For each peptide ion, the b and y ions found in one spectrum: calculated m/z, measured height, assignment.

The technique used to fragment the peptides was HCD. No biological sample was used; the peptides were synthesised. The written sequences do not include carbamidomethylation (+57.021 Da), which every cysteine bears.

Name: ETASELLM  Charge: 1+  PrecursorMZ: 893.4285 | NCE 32
[150.058, 15] (y1);[231.098, 35] (b2);[263.142, 40] (y2);[302.135, 44] (b3);[389.167, 77] (b4);
[518.209, 100] (b5);[631.293, 63] (b6);[744.377, 25] (b7)

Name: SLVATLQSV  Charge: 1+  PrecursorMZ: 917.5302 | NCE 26
[201.123, 22] (b2);[300.192, 51] (b3);[333.177, 56] (y3);[371.229, 51] (b4);[446.261, 29] (y4);
[472.277, 100] (b5);[547.309, 34] (y5);[585.361, 88] (b6);[618.346, 32] (y6);[713.419, 56] (b7);
[717.414, 17] (y7);[800.451, 54] (b8)

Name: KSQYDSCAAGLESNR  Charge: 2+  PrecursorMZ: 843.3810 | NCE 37
[175.119, 25] (y1);[216.134, 11] (b2);[289.162, 5] (y2);[344.193, 14] (b3);[376.194, 34] (y3);
[505.237, 18] (y4);[507.256, 7] (b4);[618.321, 9] (y5);[622.283, 13] (b5);[675.342, 44] (y6);
[746.379, 46] (y7);[817.416, 40] (y8);[977.447, 34] (y9);[1011.420, 3] (b9);[1064.479, 100] (y10);
[1179.506, 61] (y11);[1181.526, 1] (b11);[1342.569, 47] (y12);[1470.628, 8] (y13);[1557.660, 25] (y14)

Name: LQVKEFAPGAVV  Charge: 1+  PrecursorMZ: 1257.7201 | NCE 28
[242.150, 22] (b2);[341.218, 15] (b3);[442.266, 19] (y5);[469.313, 5] (b4);[513.303, 8] (y6);
[598.356, 19] (b5);[745.424, 26] (b6);[816.461, 100] (b7);[913.514, 4] (b8);[917.509, 9] (y9);
[970.536, 3] (b9);[1016.578, 3] (y10);[1041.573, 17] (b10);[1140.641, 28] (b11)